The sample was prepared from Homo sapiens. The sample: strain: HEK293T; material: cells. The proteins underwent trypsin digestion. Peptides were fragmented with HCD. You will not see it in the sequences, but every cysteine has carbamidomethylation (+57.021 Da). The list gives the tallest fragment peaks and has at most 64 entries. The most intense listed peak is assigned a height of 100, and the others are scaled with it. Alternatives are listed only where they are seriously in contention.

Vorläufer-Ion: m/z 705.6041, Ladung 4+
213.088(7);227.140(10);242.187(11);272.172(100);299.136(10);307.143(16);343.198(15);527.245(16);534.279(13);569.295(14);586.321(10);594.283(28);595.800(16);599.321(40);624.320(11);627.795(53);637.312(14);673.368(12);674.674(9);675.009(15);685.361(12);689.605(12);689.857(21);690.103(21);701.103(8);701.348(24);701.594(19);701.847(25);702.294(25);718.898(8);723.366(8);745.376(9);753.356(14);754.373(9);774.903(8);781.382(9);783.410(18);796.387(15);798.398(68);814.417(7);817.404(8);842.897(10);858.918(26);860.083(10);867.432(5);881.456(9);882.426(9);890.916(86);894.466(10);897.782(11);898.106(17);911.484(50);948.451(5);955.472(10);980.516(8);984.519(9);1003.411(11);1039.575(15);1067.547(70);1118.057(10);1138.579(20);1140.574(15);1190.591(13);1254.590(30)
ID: KLETNPDIKPSNVEPM[+15.9949]EKEFGLCK
Probability correct: 99%
PTMs: oxidation on M16
Calculated mass: 2818.3881 Da
Precursor mass error: -0.3 ppm
Matched intensity: 60%
Protein: Guanine nucleotide-binding protein-like 3 (GNL3, Q9BVP2)
Protein positions: 91-114
Organism: Homo sapiens
Neutral mass: 2818.387 Da
Residues the ladder does not order: E3-N5, P6-D7, P10-V13, P15-E17, F20-L22, C23-K24
Interpreted peaks: 890.916 is y15++ | 798.398 is b7+ | 627.795 is y10++ | 911.484 is b8+ | 1254.590 is y10+ | 594.283 is y15+++ | 858.918 is y15-CH4SO++ | 701.847 is parent-NH3++++ 13C2 | 701.348 is parent-NH3++++ | 690.103 is parent-CH4SO++++ 13C2 | 689.857 is parent-CH4SO++++ 13C | 701.594 is parent-NH3++++ 13C | 783.410 is b14++ | 527.245 is int. PSNVE | 595.800 is y10-CH4SO++ | 307.143 is y2+ | 675.009 is y17+++ 13C | 1039.575 is b9+ | 753.356 is y6+ | 569.295 is b5-NH3+ | 1190.591 is y10-CH4SO+ | 689.605 is parent-CH4SO++++ | 897.782 is y23+++ | 242.187 is b2+ | 624.320 is y5+ | 586.321 is b5+ | 894.466 is b8-NH3+ | 299.136 is int. PSN | 860.083 is y22+++ | 781.382 is b7-NH3+ | 745.376 is y19+++ | 881.456 is y7+ | 674.674 is y17+++ | 701.103 is parent-H2O++++ | 774.903 is b14-NH3++ | 718.898 is b13++ | 213.088 is int. PD